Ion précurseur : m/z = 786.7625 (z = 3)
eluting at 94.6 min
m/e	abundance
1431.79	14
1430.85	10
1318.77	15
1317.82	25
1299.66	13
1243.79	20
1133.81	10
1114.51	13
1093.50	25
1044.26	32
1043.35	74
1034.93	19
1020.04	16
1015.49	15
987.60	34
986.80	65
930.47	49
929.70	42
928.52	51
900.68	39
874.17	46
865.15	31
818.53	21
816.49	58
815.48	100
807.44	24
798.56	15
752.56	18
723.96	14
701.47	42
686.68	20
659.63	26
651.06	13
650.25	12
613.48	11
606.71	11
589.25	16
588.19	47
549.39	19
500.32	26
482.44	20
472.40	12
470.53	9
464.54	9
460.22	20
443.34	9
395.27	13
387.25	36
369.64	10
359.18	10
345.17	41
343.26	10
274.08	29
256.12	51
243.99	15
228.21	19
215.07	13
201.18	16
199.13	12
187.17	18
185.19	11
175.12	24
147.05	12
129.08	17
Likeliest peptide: SSVLLLDQMKDSLINLQN[Deamidated]GIR
Conf.: 0.98
Other candidates: none in contention
Elemental formula: C101H176N28O34S; Mass error: +1.4 ppm; Matched intensity: 57%; Protein: Protein Aster-B (Gramd1b, Q80TI0); Residues: 702-722; Organism: Mus musculus; Residues whose order the peaks leave open: S1-V3, L6-M9, D11-S12, G19-R21
Identified fragments:
345.17 → y3
460.22 → y4
588.19 → y5
701.47 → y6
815.48 → y7
928.52 → y8
1243.79 → y11
686.68 → y12 2+
930.47 → y16 2+
986.80 → y17 2+
1043.35 → y18 2+
274.08 → b3
387.25 → b4
500.32 → b5
1317.82 → b12
659.63 → b12 2+
1430.85 → b13
256.12 → b3-H2O
549.39 → b10-H2O 2+
1299.66 → b12-H2O
147.05 → a2
175.12 → y1 or b2
613.48 → b6 or y11-H2O 2+
589.25 → y5 isotope
816.49 → y7 isotope
1318.77 → b12 isotope

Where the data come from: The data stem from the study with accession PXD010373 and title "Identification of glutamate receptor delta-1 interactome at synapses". Organism: Mus musculus. Sample conditions: strain: Swiss; material: brain synaptic membrane fraction; time: postnatal day 15; extract: immunoprecipitation, on-bead tryptic digest. The protease here was trypsin. Data were collected with HCD fragmentation on Orbitrap Fusion Lumos. Fragment tolerance: 0.5 m/z.